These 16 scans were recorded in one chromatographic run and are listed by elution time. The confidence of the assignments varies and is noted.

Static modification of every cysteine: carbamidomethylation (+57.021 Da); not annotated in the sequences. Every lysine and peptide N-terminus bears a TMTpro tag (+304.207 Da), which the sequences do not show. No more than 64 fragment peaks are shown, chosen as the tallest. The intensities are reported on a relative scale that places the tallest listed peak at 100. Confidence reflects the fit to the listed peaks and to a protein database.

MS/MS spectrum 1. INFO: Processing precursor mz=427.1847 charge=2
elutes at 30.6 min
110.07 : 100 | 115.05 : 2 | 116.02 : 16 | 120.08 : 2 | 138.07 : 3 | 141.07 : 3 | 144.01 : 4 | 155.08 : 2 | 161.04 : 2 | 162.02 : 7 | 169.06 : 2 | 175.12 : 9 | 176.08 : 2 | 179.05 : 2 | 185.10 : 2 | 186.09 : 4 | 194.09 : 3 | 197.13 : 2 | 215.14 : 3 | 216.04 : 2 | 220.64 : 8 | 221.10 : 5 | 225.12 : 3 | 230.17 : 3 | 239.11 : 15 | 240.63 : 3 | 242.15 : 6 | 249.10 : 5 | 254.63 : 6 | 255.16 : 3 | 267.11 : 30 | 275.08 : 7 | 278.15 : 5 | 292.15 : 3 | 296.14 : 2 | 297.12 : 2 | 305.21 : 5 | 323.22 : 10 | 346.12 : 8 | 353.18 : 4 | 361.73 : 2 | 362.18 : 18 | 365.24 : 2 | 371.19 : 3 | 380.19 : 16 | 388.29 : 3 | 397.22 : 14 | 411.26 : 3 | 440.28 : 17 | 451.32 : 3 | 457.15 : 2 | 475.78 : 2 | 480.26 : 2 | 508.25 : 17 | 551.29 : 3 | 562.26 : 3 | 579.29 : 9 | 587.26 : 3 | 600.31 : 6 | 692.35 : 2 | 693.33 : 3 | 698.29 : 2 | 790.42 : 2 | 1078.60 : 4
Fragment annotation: -
What it could be: no peptide assigned

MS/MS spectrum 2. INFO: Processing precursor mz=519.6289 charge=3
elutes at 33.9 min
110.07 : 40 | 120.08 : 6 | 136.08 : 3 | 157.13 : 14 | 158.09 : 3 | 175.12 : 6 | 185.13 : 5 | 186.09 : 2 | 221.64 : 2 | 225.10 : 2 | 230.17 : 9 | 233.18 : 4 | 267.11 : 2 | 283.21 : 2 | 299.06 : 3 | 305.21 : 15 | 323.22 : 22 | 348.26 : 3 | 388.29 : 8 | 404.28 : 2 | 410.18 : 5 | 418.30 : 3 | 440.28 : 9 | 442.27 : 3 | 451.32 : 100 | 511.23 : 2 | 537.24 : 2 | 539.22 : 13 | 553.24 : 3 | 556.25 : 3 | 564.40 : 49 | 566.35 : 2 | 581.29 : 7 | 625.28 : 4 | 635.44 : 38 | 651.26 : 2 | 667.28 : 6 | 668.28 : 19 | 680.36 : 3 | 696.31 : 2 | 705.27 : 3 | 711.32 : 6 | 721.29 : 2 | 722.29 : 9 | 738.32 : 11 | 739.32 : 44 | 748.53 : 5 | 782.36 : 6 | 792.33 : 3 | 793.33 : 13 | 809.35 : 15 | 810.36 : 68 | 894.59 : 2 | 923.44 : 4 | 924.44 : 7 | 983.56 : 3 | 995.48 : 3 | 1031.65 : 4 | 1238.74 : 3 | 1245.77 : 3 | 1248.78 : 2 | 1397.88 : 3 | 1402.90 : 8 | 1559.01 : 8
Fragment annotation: -
What it could be: no peptide assigned

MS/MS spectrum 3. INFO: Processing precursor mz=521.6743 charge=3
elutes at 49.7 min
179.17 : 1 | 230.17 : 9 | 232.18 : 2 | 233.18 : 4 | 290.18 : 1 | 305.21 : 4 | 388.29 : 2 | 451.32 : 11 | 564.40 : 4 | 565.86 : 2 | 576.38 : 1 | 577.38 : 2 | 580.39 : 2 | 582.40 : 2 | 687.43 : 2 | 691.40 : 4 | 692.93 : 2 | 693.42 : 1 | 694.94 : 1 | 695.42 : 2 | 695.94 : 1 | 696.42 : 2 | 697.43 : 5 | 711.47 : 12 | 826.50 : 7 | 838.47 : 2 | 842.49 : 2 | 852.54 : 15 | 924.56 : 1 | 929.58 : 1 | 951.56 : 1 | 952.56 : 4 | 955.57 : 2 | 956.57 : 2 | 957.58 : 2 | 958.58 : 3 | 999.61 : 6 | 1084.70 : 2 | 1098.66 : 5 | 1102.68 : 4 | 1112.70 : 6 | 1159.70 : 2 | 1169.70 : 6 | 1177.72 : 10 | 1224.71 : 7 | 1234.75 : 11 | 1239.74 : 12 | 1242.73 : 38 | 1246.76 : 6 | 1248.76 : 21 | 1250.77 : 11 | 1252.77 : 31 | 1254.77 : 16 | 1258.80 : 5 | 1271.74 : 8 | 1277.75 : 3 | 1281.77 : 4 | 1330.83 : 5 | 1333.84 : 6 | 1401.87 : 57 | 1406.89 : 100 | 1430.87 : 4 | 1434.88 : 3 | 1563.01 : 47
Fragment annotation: -
What it could be: unidentified

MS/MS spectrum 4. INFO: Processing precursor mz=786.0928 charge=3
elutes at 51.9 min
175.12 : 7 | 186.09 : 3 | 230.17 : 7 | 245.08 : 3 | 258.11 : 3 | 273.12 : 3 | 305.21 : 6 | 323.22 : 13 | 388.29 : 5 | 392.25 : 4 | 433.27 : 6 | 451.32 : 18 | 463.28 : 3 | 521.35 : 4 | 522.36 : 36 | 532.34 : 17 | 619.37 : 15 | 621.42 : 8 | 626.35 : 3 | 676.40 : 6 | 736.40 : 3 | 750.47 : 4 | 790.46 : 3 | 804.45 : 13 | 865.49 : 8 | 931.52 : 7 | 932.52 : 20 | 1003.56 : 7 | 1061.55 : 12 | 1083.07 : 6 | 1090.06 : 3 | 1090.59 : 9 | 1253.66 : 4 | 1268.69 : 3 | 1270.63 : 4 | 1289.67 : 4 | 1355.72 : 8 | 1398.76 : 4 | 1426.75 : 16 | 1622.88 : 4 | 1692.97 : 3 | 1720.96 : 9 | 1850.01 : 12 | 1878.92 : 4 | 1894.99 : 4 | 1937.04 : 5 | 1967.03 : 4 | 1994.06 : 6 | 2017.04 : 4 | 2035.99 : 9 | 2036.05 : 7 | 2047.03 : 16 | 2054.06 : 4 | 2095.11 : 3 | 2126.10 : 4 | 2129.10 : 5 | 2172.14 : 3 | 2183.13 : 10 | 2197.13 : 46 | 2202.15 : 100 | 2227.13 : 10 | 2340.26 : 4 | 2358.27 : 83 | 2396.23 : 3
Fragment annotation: -
What it could be: no confident match

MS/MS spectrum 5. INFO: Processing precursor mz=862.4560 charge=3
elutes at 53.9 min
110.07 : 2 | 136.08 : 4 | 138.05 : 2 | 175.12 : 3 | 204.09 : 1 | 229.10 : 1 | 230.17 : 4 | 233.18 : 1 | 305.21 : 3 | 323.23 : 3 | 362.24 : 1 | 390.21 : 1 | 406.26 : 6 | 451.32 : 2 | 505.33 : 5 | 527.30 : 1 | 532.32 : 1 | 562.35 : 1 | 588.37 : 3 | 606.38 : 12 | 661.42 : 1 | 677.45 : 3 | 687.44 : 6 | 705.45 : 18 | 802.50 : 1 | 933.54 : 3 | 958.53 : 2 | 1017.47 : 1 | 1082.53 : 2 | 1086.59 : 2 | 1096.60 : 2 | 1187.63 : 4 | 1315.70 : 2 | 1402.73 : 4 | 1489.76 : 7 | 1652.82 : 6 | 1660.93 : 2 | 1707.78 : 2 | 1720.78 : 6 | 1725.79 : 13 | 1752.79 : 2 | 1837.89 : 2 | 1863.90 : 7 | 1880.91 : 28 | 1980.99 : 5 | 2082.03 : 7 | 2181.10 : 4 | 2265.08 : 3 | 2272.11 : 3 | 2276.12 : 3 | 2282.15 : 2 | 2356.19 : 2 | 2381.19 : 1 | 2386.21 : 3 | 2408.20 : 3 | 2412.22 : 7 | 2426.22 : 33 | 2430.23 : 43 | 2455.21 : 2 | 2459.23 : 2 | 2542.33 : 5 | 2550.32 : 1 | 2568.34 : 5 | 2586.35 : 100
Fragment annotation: -
What it could be: no peptide assigned

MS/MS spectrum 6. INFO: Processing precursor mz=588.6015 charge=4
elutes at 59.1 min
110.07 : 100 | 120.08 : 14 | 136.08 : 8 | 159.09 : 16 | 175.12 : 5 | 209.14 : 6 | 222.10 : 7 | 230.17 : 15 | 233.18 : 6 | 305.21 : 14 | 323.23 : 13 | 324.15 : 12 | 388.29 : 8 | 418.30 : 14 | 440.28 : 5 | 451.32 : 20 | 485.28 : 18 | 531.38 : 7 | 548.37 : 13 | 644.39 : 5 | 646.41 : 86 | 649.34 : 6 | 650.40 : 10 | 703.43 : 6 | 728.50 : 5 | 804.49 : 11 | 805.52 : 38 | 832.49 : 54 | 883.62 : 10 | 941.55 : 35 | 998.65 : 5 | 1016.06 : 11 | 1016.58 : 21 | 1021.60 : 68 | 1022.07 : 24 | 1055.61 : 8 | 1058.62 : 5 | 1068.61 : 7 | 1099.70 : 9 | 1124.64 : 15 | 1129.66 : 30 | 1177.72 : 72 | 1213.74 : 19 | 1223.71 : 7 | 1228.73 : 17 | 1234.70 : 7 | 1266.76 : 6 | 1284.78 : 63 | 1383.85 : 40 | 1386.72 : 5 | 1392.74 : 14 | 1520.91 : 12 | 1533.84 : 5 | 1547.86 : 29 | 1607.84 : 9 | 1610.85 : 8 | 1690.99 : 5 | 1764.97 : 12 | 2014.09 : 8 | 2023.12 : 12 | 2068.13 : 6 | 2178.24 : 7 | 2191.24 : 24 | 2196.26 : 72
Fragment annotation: -
What it could be: no peptide assigned

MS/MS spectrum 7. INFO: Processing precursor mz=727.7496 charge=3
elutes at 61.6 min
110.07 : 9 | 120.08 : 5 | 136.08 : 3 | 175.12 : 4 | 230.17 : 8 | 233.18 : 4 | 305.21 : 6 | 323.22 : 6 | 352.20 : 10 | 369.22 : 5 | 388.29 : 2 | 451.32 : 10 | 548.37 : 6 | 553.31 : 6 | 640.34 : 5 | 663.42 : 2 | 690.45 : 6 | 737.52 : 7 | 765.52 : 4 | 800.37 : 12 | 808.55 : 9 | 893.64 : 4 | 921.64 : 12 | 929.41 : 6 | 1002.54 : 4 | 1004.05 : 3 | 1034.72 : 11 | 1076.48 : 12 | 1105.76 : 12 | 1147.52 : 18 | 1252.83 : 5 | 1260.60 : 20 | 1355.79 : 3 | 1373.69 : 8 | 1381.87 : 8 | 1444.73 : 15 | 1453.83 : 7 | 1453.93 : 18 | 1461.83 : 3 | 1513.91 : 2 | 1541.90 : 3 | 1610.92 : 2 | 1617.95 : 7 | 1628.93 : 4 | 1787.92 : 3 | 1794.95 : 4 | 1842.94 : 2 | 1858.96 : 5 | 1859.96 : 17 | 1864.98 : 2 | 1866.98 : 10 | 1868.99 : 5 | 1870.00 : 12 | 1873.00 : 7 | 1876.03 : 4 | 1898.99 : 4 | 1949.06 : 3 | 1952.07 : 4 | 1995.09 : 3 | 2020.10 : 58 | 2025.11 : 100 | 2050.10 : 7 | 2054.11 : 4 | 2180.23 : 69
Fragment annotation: 175.12 = y1 | 369.22 = y3 | 553.31 = y5 | 640.34 = y6 | 800.37 = y7 | 929.41 = y8 | 1076.48 = y9 | 1147.52 = y10 | 1260.60 = y11 | 1373.69 = y12 | 1444.73 = y13 | 737.52 = b1 | 808.55 = b2 | 921.64 = b3 | 1034.72 = b4 | 1105.76 = b5 | 1252.83 = b6 | 1381.87 = b7 | 1541.90 = b8 | 1628.93 = b9 | 352.20 = y3-NH3 | 1610.92 = b9-H2O | 893.64 = a3 | 1513.91 = a8 | 120.08 = F immonium | 305.21 = tag ion
What it could be:
1. KAILAFECSPSPPR (99%)
Calculated monoisotopic mass: 2180.2273 Da
Precursor mass error: -0.1 ppm
Cleavages seen: 11 of 13

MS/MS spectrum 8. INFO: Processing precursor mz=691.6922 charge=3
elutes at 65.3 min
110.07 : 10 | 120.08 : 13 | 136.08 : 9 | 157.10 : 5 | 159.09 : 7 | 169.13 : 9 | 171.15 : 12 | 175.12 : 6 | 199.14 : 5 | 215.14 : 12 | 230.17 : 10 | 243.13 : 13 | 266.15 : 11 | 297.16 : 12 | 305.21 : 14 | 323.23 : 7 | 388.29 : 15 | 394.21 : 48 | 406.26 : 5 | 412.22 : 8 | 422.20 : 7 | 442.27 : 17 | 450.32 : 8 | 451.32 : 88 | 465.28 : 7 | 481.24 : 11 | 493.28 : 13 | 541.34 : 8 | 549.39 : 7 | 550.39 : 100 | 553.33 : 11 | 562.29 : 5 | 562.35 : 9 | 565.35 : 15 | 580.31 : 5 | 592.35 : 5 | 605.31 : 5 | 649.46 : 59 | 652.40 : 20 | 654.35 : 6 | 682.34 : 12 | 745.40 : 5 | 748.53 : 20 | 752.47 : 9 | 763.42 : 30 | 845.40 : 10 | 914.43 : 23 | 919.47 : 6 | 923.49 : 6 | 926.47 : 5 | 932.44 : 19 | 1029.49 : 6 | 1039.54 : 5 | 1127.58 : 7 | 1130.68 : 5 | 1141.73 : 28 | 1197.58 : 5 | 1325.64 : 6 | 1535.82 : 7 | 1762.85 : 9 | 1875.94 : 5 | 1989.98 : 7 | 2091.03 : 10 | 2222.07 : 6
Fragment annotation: 451.32 = y1 | 926.47 = y6 | 406.26 = b1 | 763.42 = b4 | 745.40 = b4-H2O | 159.09 = W immonium | 305.21 = tag ion
What it could be:
1. TLEDPWTGSESDK (70%)

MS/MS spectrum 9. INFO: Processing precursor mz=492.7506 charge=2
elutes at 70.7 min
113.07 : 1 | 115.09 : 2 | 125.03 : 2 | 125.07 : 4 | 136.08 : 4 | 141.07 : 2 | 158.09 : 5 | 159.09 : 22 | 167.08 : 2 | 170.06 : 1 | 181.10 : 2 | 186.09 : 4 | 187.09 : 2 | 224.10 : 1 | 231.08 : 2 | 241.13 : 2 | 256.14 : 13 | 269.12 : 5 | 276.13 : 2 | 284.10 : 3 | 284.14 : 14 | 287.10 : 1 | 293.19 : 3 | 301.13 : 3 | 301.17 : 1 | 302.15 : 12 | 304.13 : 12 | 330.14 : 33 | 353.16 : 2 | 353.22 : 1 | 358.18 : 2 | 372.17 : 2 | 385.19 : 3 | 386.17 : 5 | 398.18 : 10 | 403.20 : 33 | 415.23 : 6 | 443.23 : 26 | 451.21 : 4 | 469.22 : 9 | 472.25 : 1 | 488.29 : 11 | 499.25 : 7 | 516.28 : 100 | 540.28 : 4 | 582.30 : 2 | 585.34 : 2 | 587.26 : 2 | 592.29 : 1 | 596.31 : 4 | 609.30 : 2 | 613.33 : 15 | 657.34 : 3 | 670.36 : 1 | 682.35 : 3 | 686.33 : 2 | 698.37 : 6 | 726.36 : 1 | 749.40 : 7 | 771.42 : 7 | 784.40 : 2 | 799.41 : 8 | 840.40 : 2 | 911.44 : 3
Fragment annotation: -
What it could be: no confident match

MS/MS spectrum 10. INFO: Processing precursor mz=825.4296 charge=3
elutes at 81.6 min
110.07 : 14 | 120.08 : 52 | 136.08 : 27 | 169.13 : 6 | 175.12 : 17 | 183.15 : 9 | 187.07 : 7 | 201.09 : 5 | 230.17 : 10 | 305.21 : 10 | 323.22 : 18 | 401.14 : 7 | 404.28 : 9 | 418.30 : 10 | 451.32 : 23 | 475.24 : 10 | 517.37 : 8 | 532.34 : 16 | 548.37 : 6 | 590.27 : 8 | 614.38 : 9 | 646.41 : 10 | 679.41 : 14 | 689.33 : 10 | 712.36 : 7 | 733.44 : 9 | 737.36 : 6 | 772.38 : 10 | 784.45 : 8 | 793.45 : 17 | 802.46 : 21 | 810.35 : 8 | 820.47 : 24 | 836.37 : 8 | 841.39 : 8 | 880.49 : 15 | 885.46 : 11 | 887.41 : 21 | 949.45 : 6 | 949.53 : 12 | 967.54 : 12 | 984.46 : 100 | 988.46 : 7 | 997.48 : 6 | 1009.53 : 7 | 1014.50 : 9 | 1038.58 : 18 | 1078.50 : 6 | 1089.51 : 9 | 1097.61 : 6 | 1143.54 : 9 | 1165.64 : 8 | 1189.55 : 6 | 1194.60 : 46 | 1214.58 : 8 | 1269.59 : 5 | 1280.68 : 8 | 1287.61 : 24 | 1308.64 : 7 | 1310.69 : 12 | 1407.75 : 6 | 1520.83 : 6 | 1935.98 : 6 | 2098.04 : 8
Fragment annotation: 175.12 = y1 | 887.41 = y7 | 984.46 = y8 | 1194.60 = y10 | 1308.64 = y11 | 404.28 = b1 | 517.37 = b2 | 646.41 = b3 | 733.44 = b4 | 820.47 = b5 | 967.54 = b6 | 1038.58 = b7 | 1280.68 = b9 | 802.46 = b5-H2O | 949.53 = b6-H2O | 120.08 = F immonium | 305.21 = tag ion
What it could be:
1. VLESSFAQNPLPPEEELDR (99%)
Calculated monoisotopic mass: 2473.2661 Da
Precursor mass error: +0.3 ppm
Cleavages seen: 12 of 18

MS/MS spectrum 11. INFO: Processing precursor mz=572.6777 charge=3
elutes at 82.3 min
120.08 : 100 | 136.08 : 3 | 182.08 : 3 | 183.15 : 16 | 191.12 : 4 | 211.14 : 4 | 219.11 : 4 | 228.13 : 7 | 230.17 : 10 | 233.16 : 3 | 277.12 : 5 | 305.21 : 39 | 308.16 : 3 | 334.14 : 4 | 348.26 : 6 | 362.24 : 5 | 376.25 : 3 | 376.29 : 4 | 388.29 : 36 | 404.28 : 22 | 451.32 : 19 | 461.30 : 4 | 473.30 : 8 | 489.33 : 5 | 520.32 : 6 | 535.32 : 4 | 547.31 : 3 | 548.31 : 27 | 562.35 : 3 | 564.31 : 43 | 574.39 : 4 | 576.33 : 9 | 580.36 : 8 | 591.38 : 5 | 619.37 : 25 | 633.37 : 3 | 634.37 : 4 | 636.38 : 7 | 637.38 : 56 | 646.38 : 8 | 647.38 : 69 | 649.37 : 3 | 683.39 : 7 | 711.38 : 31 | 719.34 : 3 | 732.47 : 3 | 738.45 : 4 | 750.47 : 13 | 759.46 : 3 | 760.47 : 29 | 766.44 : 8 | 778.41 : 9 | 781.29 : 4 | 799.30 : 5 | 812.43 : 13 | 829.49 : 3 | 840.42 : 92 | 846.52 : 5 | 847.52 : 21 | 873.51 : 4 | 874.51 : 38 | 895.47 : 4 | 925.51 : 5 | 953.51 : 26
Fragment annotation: -
What it could be: not identified

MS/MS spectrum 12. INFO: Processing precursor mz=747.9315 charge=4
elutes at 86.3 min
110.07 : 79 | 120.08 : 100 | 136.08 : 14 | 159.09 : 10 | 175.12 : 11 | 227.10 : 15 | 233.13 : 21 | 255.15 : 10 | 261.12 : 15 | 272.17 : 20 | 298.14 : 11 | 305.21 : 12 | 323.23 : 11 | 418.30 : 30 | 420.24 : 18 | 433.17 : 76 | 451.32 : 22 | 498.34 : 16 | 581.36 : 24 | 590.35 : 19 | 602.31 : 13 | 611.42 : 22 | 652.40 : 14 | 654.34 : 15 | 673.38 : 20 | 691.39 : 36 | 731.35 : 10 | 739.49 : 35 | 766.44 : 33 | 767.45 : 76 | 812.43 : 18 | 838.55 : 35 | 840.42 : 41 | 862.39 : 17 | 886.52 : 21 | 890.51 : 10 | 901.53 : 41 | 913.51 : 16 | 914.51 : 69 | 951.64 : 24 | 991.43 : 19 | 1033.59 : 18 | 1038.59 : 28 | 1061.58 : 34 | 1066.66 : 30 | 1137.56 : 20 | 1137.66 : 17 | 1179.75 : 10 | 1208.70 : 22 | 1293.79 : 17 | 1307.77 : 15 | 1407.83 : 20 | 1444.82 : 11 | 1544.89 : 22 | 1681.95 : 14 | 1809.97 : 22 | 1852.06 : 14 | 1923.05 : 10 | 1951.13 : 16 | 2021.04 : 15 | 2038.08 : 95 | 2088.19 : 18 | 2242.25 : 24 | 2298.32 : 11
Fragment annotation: -
What it could be: unknown

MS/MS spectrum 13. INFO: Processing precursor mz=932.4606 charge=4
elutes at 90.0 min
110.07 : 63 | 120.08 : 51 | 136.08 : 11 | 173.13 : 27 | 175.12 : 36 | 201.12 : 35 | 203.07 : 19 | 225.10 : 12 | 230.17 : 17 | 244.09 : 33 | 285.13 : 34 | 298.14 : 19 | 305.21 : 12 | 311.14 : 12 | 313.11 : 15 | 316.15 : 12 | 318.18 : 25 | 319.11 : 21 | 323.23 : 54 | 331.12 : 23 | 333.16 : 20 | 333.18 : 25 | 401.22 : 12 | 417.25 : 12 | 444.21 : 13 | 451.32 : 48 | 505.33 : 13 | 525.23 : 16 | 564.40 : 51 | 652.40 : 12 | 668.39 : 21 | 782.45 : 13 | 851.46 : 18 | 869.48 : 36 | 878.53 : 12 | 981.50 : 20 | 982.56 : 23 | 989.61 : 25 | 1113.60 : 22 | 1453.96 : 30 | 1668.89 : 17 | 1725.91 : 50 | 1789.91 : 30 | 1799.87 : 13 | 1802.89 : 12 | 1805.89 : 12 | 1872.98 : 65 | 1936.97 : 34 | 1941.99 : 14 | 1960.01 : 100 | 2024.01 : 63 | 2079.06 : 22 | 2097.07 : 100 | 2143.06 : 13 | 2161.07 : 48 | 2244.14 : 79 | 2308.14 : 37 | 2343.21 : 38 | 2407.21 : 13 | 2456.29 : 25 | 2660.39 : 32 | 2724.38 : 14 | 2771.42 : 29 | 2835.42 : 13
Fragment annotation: -
What it could be: unknown

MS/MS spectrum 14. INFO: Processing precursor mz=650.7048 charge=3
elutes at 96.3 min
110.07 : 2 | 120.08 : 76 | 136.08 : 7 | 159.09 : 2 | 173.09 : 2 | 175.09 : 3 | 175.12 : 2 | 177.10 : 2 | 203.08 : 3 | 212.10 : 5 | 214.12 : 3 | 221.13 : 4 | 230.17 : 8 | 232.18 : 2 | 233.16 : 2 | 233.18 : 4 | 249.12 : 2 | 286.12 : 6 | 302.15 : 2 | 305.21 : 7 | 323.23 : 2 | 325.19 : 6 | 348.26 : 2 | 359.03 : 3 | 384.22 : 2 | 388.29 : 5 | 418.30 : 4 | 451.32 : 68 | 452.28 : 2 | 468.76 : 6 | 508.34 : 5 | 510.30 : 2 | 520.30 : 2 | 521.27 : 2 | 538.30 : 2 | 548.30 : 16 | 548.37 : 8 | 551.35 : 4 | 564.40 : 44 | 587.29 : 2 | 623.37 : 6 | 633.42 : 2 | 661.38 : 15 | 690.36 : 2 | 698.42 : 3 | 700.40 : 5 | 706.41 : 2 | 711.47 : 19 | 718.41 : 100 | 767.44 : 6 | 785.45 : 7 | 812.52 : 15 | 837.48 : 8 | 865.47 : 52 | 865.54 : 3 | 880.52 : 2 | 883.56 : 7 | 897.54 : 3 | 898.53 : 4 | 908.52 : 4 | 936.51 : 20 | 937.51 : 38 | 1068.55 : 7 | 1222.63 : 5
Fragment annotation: 451.32 = y1 | 564.40 = y2 | 711.47 = y3 | 812.52 = y4 | 883.56 = y5 | 548.30 = b3 | 661.38 = b4 | 718.41 = b5 | 865.47 = b6 | 936.51 = b7 | 865.54 = y5-H2O | 700.40 = b5-H2O | 520.30 = a3 | 837.48 = a6 | 908.52 = a7 | 173.09 = internal AT | 175.09 = internal AM-CO | 203.08 = internal AM | 221.13 = internal TF-CO | 249.12 = internal TF | 120.08 = F immonium | 305.21 = tag ion
What it could be:
1. GGELGFAMATFLK (99%)
Calculated monoisotopic mass: 1949.0942 Da
Precursor mass error: -0.8 ppm
Cleavages seen: 10 of 12

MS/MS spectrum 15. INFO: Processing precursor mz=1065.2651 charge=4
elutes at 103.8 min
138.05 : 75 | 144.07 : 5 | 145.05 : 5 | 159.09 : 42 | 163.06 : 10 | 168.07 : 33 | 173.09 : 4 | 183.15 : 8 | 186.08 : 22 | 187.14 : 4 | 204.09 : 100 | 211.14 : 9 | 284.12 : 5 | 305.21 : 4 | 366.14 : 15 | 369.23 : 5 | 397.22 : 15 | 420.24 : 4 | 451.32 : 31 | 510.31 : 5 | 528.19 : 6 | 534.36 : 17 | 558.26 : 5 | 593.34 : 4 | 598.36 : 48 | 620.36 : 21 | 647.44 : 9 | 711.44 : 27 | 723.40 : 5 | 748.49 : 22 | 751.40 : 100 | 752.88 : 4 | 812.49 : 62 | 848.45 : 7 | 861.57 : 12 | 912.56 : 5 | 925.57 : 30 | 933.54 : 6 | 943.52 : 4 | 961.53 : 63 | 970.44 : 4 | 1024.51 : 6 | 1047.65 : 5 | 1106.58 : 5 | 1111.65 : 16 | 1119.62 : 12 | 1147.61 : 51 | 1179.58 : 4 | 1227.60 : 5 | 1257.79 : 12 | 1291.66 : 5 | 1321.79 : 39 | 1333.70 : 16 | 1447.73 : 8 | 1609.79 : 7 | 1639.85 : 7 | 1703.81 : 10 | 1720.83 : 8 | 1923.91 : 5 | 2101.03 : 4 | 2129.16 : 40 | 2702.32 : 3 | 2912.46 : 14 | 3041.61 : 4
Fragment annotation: -
What it could be: not identified

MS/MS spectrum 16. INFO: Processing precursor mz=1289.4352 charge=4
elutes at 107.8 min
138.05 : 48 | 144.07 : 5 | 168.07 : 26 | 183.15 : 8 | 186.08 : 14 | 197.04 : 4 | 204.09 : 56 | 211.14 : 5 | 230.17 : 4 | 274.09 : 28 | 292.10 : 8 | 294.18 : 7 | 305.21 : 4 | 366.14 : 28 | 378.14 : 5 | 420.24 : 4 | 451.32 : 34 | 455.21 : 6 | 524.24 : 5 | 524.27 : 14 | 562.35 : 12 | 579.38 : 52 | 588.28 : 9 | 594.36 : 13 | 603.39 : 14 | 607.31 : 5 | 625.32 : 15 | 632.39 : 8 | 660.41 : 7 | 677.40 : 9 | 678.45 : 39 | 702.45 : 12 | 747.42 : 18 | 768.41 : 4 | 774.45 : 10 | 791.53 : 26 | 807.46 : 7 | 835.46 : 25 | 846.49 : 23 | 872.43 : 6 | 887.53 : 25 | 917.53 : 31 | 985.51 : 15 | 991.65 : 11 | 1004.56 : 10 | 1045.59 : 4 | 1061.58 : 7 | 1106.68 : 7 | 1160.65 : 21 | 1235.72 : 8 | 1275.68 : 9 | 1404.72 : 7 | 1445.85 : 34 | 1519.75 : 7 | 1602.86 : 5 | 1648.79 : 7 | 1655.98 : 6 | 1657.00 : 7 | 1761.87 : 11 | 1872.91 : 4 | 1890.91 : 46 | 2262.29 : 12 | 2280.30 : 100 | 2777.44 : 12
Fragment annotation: -
What it could be: unidentified

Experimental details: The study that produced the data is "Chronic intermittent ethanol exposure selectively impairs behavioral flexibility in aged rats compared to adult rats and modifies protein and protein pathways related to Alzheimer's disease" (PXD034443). The sample was prepared from Rattus norvegicus. Sample conditions: material: hippocampus; time: young adult (8 weeks old at start); tmt mix: ethanol gavage and water gavage rats; fraction: 17. The peptides come from proteins digested with trypsin. Spectrometer: Q Exactive HF.